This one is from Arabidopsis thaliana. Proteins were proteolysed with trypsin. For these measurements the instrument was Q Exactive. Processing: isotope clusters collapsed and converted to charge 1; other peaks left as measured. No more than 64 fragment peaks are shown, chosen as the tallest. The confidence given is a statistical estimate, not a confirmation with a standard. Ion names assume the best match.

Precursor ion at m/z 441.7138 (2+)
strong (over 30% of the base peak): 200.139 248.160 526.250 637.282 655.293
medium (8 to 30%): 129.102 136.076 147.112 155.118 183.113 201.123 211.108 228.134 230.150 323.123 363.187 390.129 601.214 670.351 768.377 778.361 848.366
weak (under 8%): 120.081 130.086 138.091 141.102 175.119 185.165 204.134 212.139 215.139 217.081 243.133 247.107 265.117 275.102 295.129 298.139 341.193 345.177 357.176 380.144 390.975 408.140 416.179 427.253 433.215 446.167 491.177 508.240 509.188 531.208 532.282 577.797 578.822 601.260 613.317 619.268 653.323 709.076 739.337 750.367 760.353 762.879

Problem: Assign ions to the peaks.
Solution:
147.112 y1
248.160 y2
363.187 y3
526.250 y4
655.293 y5
768.377 y6
228.134 b2
357.176 b3
129.102 y1-18
130.086 y1-17
230.150 y2-18
345.177 y3-18
508.240 y4-18
637.282 y5-18
750.367 y6-18
211.108 b2-17
200.139 a2
215.139 internal LE-28
217.081 internal DT
243.133 internal LE
380.144 internal YDT
390.129 internal EYD-18
408.140 internal EYD
509.188 internal EYDT
136.076 imm(Y)

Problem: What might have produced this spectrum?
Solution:
- NLEYDTK: 99%

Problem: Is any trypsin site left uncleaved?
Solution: No missed sites.

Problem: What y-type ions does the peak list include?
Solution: y1, y2, y3, y4, y5 and y6.

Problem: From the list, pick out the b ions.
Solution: b2 and b3.